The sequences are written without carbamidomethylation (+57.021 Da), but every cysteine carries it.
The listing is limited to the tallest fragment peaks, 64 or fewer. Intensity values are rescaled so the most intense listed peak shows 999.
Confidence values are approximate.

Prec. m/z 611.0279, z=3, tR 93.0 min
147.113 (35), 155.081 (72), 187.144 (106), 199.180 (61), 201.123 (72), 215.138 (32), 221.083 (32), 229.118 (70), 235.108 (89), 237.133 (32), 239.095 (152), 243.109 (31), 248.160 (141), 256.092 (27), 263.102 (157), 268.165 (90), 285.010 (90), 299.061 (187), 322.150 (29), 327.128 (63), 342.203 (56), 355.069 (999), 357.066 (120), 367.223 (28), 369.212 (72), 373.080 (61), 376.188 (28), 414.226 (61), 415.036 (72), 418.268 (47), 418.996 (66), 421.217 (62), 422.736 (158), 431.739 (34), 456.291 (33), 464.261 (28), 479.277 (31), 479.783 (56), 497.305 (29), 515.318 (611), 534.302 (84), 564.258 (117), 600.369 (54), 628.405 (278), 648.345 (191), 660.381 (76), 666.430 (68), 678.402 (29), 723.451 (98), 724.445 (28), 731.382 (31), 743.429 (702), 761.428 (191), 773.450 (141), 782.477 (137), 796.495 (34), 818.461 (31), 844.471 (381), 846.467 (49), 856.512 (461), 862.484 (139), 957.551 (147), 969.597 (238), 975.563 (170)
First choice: SPHVLNLTLIDLPGITK - very strong
Modified residues: none
Molecular formula: C84H143N21O24
Monoisotopic mass: 1830.0615 Da
Mass error: +0.2 ppm
Explained intensity: 59%
Backbone bonds with an ion: 13 of 16
Order not fixed by the main ion series: S1-H3, G14-I15
Peak annotations: 147.113 y1, 155.081 internal PG, 187.144 internal LT-CO, 201.123 y4-NH3²⁺, 215.138 internal LT, 229.118 internal ID, 237.133 internal HV, 248.160 y2, 268.165 internal LPG, 322.150 b3, 342.203 internal LID, 369.212 internal PGIT, 418.268 y4, 421.217 b4, 422.736 b8-H2O²⁺, 431.739 b8²⁺, 464.261 internal HVLN, 479.277 b9-H2O²⁺, 497.305 y5-H2O, 515.318 y5, 534.302 b5, 628.405 y6, 648.345 b6, 743.429 y7, 761.428 b7, 844.471 b8-H2O, 856.512 y8, 862.484 b8, 957.551 b9-H2O, 969.597 y9, 975.563 b9

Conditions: Sample origin: Homo sapiens. The sample: strain: NB4; material: cells; medium: RPMI-1640; method: label-free nanoLC-MS/MS, Q Exactive, Top10 HCD. Fragmented using HCD.